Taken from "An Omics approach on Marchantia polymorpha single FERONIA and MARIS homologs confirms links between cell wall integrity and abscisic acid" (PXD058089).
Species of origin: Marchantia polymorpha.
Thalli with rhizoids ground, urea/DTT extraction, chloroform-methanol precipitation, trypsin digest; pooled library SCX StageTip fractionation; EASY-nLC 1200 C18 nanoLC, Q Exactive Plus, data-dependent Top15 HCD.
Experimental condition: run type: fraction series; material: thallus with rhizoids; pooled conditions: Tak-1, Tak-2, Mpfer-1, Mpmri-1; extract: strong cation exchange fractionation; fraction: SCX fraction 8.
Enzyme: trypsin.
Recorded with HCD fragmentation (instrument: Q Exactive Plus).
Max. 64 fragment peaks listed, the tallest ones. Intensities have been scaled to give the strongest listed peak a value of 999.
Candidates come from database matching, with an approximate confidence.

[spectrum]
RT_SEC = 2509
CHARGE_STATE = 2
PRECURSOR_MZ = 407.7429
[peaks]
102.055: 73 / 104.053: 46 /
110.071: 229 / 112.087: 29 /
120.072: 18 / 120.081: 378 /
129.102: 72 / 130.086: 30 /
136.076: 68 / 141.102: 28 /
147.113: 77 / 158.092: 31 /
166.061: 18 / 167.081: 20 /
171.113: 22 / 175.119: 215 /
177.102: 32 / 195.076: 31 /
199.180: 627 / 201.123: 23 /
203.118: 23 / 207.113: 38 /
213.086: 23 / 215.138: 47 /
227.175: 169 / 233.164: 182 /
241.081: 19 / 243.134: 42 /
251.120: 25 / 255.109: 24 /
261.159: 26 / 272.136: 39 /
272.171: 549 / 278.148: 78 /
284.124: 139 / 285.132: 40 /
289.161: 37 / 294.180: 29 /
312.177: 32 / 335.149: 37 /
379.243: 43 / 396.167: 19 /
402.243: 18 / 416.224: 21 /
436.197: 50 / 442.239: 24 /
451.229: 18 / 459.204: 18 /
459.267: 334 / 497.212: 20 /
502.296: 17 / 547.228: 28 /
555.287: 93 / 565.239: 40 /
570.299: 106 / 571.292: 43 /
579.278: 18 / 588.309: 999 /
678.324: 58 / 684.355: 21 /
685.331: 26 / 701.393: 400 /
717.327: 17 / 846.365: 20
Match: ILEGLNR
Assignment confidence: 0.75
Alternative assignments: LLEGLNR (0.20)
I/L variants: identical fragment masses.
Observed mass: 813.471 Da
Fragment assignments (top candidate):
175.119 → y1
289.161 → y2
402.243 → y3
459.267 → y4
588.309 → y5
701.393 → y6
227.175 → b2
158.092 → y1-NH3
272.136 → y2-NH3
442.239 → y4-NH3
570.299 → y5-H2O
199.180 → a2
171.113 → int GL
215.138 → int LE-CO
243.134 → int LE
102.055 → E immonium
112.087 → R-NH3 immonium